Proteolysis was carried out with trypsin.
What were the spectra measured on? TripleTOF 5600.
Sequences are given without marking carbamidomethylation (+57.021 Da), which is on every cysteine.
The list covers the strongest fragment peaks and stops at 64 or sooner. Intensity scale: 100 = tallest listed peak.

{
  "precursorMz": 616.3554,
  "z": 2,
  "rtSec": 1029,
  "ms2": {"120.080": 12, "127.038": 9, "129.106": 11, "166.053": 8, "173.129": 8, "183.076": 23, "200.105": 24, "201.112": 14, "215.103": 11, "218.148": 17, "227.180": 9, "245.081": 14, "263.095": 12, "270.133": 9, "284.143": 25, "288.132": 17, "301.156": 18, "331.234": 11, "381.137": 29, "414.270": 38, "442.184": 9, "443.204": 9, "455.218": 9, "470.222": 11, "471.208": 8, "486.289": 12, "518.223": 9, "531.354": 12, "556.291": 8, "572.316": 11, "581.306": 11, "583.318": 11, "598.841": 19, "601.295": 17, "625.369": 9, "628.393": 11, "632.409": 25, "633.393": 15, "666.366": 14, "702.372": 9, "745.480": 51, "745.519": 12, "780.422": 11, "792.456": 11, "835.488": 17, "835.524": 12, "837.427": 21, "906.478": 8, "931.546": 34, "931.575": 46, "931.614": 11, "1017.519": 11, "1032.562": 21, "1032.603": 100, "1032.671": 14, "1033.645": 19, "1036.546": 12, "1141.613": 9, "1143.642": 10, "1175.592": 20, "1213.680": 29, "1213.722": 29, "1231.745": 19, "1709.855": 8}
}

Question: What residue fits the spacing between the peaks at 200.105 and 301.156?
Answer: They sit 101.051 apart, and that matches threonine (T) (residue mass 101.048).

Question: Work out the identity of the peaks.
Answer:
| m/z | ion |
|---|---|
| 218.148 | y2 +AK |
| 331.234 | y3 +I |
| 531.354 | y5 +SL |
| 632.409 | y6 +T |
| 745.480 | y7 +I |
| 931.575 | y8 +W |
| 1032.603 | y9 +T |
| 200.105 | b2 +AQ |
| 301.156 | b3 +T |
| 1143.642 | y10-NH3 |
| 572.316 | y10-NH3++ |
| 183.076 | b2-NH3 |

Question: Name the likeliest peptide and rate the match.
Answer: AQTWITSLIAK
Estimated probability: 99%